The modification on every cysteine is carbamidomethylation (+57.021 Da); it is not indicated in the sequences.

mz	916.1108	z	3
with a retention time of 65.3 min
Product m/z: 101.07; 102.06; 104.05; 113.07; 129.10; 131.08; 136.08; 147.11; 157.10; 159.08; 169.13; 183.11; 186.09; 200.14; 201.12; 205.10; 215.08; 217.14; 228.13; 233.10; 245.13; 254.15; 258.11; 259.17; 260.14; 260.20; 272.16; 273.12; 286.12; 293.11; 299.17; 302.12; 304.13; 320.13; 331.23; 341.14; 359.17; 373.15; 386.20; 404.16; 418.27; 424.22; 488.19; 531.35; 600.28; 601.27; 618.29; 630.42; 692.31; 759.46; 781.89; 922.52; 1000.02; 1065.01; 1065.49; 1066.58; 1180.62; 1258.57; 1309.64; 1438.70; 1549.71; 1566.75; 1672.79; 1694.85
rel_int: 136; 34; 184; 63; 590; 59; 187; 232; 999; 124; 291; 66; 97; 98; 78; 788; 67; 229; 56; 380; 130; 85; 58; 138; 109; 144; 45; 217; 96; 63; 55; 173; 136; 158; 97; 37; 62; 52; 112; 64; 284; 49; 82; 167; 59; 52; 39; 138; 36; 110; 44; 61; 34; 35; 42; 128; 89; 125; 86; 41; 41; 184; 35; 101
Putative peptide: TMSANLMTAMKEQENGSYEVLSAIK - 0.99
PTMs: none
Chemical formula: C115H192N30O41S3
Matched intensity: 77%
Bonds covered: 16 of 24
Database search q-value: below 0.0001
Measured neutral mass: 2745.311 Da
Matched peaks:
- Imm-Q, 101.07
- Imm-E, 102.06
- Imm-M, 104.05
- y1-H2O, 129.10
- internal SA-CO, 131.08
- Imm-Y, 136.08
- y1, 147.11
- internal SA, 159.08
- internal AN, 186.09
- internal NL-CO, 200.14
- y4-NH3^2, 201.12
- a2, 205.10
- b2-H2O, 215.08
- internal LM-CO, 217.14
- internal NL, 228.13
- b2, 233.10
- internal LM, 245.13
- internal LSA-H2O, 254.15
- internal EQ, 258.11
- internal MK, 260.14
- y2, 260.20
- internal LSA, 272.16
- internal SAN, 273.12
- internal MTA-H2O, 286.12
- internal YE, 293.11
- internal ANL, 299.17
- b3-H2O, 302.12
- internal MTA, 304.13
- b3, 320.13
- y3, 331.23
- internal NLM, 359.17
- b4-H2O, 373.15
- internal KEQ, 386.20
- internal MSAN, 404.16
- y4, 418.27
- b5-NH3, 488.19
- y5, 531.35
- b6-H2O, 600.28
- b6-NH3, 601.27
- b6, 618.29
- y6, 630.42
- y7, 759.46
- y8, 922.52
- y19^2, 1065.01
- y10, 1066.58
- y11, 1180.62
- y12, 1309.64
- y14-NH3, 1549.71
- y14, 1566.75
- y15, 1694.85

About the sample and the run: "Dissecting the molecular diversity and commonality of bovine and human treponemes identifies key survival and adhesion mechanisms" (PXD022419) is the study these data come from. Experimental condition: material: cell pellet. Enzyme used for proteolysis: trypsin. Measured on Q Exactive.